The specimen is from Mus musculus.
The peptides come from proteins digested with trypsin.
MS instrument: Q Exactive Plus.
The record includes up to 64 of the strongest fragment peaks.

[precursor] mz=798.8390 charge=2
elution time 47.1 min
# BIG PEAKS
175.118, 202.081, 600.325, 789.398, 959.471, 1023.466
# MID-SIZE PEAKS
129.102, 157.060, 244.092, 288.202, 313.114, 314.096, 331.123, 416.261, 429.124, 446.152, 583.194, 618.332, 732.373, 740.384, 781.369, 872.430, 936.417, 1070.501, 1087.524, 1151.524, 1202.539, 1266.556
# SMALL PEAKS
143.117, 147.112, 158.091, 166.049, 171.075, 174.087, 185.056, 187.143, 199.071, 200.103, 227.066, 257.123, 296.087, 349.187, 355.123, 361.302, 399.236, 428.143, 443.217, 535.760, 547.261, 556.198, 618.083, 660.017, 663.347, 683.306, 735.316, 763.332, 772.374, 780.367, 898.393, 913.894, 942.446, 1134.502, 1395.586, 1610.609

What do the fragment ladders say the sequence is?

Given a precursor m/z of 798.8390 and a charge of 2+, the neutral mass equals 1595.663 Da.

y series | from C-terminus | start H2O + H+ (19.018):
y1 175.118: +156.100 = R
y2 288.202: +113.084 = L/I
y3 416.261: +128.059 = Q
y ion 618.332: +202.071 = a gap that fits A + M, or D + S (order open)
y ion 732.373: +114.041 = N
y ion 789.398: +57.025 = G
y ion 1023.466: +234.068 = a gap that fits M(+15.99) + S (order open)
y ion 1151.524: +128.058 = Q
y ion 1266.556: +115.032 = D
y ion 1395.586: +129.030 = E
Remainder from the last y ion to MH+: 201.08 = a gap that fits N + S (order open)

b ladder, starting at 1.007 for a proton, read from the N-terminus:
b2 202.081: +201.074 = a gap that fits N + S (order open)
b3 331.123: +129.042 = E
b4 446.152: +115.029 = D

Reading, N- to C-terminus: (201.074 Da)EDQ(234.068 Da)GN(202.071 Da)QLR (unresolved stretches are given as masses). Each L may be isoleucine.

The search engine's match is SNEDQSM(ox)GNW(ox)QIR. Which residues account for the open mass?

- SN: calculated 201.075, observed 201.074
- SM(ox): calculated 234.067, observed 234.068
- W(ox): calculated 202.074, observed 202.071
Total: 1595.663 Da calculated, 1595.663 Da from the precursor.

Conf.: high, 90%
Identified fragments: y1+ = 175.118; y2+ = 288.202; y3+ = 416.261; y4+ = 618.332; y5+ = 732.373; y6+ = 789.398; y8+ = 1023.466; y9+ = 1151.524; y10+ = 1266.556; y11+ = 1395.586; b2+ = 202.081; b3+ = 331.123; b4+ = 446.152; y1-NH3+ = 158.091; y3-NH3+ = 399.236; y4-H2O+ = 600.325; y6-NH3+ = 772.374; y7-CH4SO+ = 872.430; y8-CH4SO+ = 959.471; y9-CH4SO+ = 1087.524; y9-NH3+ = 1134.502; b2-NH3+ = 185.056; b3-H2O+ = 313.114; b3-NH3+ = 314.096; b4-H2O+ = 428.143; b4-NH3+ = 429.124; b5-H2O+ = 556.198; a2+ = 174.087; int. NE = 244.092